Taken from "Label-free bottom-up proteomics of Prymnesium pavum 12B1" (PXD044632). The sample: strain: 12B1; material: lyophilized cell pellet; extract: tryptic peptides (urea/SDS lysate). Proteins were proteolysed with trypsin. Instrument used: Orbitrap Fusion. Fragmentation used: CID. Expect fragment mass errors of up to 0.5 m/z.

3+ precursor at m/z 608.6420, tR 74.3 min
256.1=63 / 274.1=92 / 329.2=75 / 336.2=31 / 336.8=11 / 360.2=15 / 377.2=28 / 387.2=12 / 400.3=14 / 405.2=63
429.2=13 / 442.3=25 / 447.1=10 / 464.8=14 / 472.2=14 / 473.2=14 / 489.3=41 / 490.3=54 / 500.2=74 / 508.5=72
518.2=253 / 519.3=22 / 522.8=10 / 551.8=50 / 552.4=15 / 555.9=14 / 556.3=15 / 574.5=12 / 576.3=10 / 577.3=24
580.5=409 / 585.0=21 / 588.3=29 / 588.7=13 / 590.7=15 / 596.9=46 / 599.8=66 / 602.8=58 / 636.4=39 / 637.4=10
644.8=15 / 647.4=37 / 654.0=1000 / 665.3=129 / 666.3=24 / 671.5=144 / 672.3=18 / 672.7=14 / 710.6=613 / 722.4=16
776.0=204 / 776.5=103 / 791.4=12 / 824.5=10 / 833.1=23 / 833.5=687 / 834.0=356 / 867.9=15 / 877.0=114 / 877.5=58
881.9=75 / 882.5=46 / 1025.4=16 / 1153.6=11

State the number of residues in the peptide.
Residues: 17.

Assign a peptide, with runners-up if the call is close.
  ASDMLFGSSEKPSVQLK, 0.99

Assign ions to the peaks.
256.1 is b3-H2O, 274.1 is b3, 336.2 is y6^2, 377.2 is a4, 405.2 is b4, 490.3 is a5, 500.2 is b5-H2O, 508.5 is y9^2, 518.2 is b5, 519.3 is b5 13C, 551.8 is y10^2, 577.3 is b11^2, 580.5 is y11^2, 602.8 is p-H2O^3, 647.4 is b6-H2O, 654.0 is y12^2, 665.3 is b6, 666.3 is b6 13C, 671.5 is y6, 672.3 is y6 13C, 710.6 is y13^2, 776.0 is y14^2, 833.5 is y15^2, 877.0 is y16^2